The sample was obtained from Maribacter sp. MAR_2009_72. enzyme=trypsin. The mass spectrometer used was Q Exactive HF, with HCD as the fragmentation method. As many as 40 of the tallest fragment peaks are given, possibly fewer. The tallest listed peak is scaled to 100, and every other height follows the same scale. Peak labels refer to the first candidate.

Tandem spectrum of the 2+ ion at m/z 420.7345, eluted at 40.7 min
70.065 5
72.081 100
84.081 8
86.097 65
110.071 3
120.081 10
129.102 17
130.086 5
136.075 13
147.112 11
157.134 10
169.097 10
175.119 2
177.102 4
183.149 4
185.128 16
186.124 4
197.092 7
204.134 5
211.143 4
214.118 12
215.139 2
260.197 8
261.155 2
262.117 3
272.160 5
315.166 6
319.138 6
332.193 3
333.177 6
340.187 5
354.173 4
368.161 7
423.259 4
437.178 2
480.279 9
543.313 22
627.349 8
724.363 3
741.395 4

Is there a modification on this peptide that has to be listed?
No, none to report.

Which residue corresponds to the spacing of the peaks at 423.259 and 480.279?
The match is glycine (G): gap 57.020, residue mass 57.021.

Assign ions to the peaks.
147.112: y(1) +K; 260.197: y(2) +L; 423.259: y(3) +Y; 480.279: y(4) +G; 627.349: y(5) +F; 741.395: y(6) +N; 214.118: b(2) +VN; 129.102: y(1)-H2O; 130.086: y(1)-NH3; 724.363: y(6)-NH3; 197.092: b(2)-NH3; 186.124: a(2); 262.117: internal-NF; 319.138: internal-NFG; 368.161: internal-FGY; 72.081: imm(V); 84.081: imm(K-NH3); 86.097: imm(L/I); 120.081: imm(F); 136.075: imm(Y)

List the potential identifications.
VNFGYLK (very strong)